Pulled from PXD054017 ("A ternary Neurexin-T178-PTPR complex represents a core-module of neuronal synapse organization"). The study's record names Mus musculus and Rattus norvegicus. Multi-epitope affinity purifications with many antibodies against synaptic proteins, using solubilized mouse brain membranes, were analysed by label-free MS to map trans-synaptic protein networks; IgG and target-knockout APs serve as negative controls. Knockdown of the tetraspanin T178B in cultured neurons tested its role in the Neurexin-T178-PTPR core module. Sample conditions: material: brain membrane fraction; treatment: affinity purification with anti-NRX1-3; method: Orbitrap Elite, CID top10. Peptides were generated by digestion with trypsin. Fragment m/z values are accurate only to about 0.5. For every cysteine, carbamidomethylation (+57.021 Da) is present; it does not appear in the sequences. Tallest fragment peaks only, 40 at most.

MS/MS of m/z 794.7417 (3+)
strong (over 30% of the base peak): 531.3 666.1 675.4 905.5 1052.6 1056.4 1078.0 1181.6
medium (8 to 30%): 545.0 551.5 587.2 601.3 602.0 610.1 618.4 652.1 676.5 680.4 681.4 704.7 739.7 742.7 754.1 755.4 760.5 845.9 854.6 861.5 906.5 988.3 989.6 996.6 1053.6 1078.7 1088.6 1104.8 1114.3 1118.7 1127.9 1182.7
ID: KVSNQRFEVIEFDDGSGSVLR, probability 99%
PTMs: none | Elemental formula: C103H164N30O35 | Explained intensity: 70% | Backbone bonds with an ion: 10 of 20 | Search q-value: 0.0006
Fragment ions:
mz,ion
531.3,y5
545.0,b9²⁺
601.3,b10²⁺ or y6-NH3
618.4,y6
666.1,b11²⁺
675.4,y7
676.5,y7+i
739.7,b12²⁺
854.6,b14²⁺
905.5,y9
906.5,y9+i
989.6,b8 or b18-H2O²⁺
1052.6,y10
1053.6,y10+i
1078.0,y19²⁺
1088.6,b9
1104.8,b20²⁺
1118.7,y20-H2O²⁺
1127.9,y20²⁺
1181.6,y11
1182.7,y11+i